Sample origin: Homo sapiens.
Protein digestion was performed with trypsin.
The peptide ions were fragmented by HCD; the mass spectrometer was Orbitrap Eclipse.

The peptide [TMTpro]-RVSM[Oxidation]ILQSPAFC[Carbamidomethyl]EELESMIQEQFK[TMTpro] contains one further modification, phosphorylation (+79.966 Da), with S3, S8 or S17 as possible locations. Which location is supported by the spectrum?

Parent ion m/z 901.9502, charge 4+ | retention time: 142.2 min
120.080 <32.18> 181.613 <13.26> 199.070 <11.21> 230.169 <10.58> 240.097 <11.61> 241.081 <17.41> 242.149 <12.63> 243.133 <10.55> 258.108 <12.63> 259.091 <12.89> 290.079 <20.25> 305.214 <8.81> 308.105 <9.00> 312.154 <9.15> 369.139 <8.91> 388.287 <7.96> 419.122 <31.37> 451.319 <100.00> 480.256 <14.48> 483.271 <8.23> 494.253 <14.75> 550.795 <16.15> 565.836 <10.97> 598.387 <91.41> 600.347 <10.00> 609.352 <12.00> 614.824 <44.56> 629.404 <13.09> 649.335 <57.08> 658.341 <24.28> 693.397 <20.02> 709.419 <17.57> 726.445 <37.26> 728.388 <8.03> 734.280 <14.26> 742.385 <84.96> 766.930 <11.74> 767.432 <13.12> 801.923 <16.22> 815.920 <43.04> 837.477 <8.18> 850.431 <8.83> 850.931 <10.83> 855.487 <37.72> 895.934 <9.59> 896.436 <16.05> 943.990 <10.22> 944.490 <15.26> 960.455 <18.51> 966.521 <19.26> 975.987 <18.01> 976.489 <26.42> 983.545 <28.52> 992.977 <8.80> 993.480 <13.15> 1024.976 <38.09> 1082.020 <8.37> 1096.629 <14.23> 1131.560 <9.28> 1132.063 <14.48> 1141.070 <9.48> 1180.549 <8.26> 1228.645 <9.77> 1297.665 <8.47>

S3, not S8, is consistent with b5^2+ at 494.253, b6^2+ at 550.795 and b7^2+ at 614.824. b7^2+ at 614.824, b10^2+ at 742.385 and b11^2+ at 815.920 can be matched with the modification on S3, but not with it on S17. Site = S3; peptide = [TMTpro]-RVS[Phospho]M[Oxidation]ILQSPAFC[Carbamidomethyl]EELESMIQEQFK[TMTpro].

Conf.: 99%
Fragment annotation:
| m/z | ion |
|---|---|
| 451.319 | y1 |
| 598.387 | y2 |
| 726.445 | y3 |
| 855.487 | y4 |
| 983.545 | y5 |
| 1096.629 | y6 |
| 494.253 | b5^2+ |
| 550.795 | b6^2+ |
| 1228.645 | b7 |
| 614.824 | b7^2+ |
| 658.341 | b8^2+ |
| 742.385 | b10^2+ |
| 815.920 | b11^2+ |
| 895.934 | b12^2+ |
| 960.455 | b13^2+ |
| 1024.976 | b14^2+ |
| 709.419 | y3-17 |
| 837.477 | y4-18 |
| 966.521 | y5-17 |
| 483.271 | y5-18^2+ |
| 629.404 | b3-98 |
| 565.836 | b7-98^2+ |
| 1297.665 | b8-18 |
| 609.352 | b8-98^2+ |
| 649.335 | b8-18^2+ |
| 693.397 | b10-98^2+ |
| 766.930 | b11-98^2+ |
| 975.987 | b14-98^2+ |
| 1180.549 | b17-18^2+ |
| 240.097 | int QE-18 |
| 241.081 | int EE-18 |
| 242.149 | int LQ |
| 243.133 | int EL |
| 258.108 | int QE |
| 259.091 | int EE |
| 290.079 | int C[Carbamidomethyl]E |
| 308.105 | int FC[Carbamidomethyl] |
| 419.122 | int C[Carbamidomethyl]EE |
| 734.280 | int PAFC[Carbamidomethyl]EE |
| 120.080 | imm F |
| 305.214 | cleaved tag |
| 767.432 | b11-98^2+ 13C |
| 896.436 | b12^2+ 13C |
| 976.489 | b14-98^2+ 13C |